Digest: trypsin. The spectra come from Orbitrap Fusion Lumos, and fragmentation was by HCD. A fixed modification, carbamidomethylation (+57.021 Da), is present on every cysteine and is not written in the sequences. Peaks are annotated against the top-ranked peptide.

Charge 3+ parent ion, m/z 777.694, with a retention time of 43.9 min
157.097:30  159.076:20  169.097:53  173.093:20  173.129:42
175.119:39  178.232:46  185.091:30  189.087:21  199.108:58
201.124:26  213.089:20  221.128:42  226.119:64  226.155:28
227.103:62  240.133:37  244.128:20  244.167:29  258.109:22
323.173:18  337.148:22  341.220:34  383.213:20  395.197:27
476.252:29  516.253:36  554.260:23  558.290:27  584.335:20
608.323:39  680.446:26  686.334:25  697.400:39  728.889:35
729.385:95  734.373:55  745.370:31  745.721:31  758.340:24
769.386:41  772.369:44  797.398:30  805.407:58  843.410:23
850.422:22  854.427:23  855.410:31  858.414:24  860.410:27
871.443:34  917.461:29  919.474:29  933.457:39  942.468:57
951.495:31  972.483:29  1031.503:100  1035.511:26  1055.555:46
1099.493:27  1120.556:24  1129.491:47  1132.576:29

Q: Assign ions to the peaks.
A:
- 175.119: y1+
- 383.213: y3+
- 608.323: y5+
- 1129.491: y10+
- 337.148: b6++
- 772.369: b7+
- 871.443: b8+
- 942.468: b9+
- 1055.555: b10+
- 734.373: y7-H3PO4+
- 805.407: y8-H3PO4+
- 1031.503: y10-H3PO4+
- 516.253: y10-H3PO4++
- 221.128: a2+
- 258.109: internal-EAG

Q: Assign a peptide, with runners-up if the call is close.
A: TFTGEHVVALM[+15.9949]PEAGS[+79.9663]PQHAR
How sure: 99%
Also possible: none in contention

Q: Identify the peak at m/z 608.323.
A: For m/z 608.323, the assignment is y5+: the last 5 residues (PQHAR), charge 1+.

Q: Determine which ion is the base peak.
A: The ion at m/z 1031.503 is y10-H3PO4+, corresponding to the last 10 residues (PEAGSPQHAR), charge 1+ after loss of phosphoric acid.

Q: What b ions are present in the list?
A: b6, b7, b8, b9 and b10.

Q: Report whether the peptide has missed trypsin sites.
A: Count: 0.